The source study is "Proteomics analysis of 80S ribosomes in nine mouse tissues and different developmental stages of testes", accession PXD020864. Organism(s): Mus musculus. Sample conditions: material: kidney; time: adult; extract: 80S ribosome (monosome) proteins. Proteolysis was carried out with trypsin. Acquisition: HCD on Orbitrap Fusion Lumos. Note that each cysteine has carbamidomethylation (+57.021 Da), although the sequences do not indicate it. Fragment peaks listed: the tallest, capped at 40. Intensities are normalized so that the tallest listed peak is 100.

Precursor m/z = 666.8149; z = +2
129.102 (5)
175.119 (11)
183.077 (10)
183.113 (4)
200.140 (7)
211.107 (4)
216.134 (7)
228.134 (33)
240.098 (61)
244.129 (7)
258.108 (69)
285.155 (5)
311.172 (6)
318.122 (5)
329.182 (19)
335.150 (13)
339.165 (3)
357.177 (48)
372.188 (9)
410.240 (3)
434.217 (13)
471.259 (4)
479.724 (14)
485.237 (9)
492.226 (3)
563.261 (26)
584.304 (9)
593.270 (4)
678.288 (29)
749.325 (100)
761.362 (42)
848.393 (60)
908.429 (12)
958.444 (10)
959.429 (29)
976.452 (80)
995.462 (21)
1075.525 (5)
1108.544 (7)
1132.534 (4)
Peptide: [+42.0106]-ASGVQVADEVCR [0.99]
PTMs: acetylation on the N-terminus | Formula: C53H89N17O21S | Source protein: Destrin (Dstn, Q9R0P5) | Protein positions: 2-13 | Observed mass: 1331.615 Da | Residues whose order the peaks leave open: A1-S2
Identified fragments: y1 = 175.119, b2-H2O = 183.077, int VQ-CO = 200.140, int VQ = 228.134, b3-H2O = 240.098, int SGV = 244.129, b3 = 258.108, int GVQ = 285.155, y2-NH3 = 318.122, a4 = 329.182, y2 = 335.150, b4-H2O = 339.165, b4 = 357.177, int SGVQ = 372.188, y3 = 434.217, y8-H2O 2+ = 479.724, b5 = 485.237, y4 = 563.261, b6 = 584.304, y5 = 678.288, y6 = 749.325, y7 = 848.393, y8-H2O = 958.444, y8-NH3 = 959.429, y8 = 976.452, y9 = 1075.525, y10 = 1132.534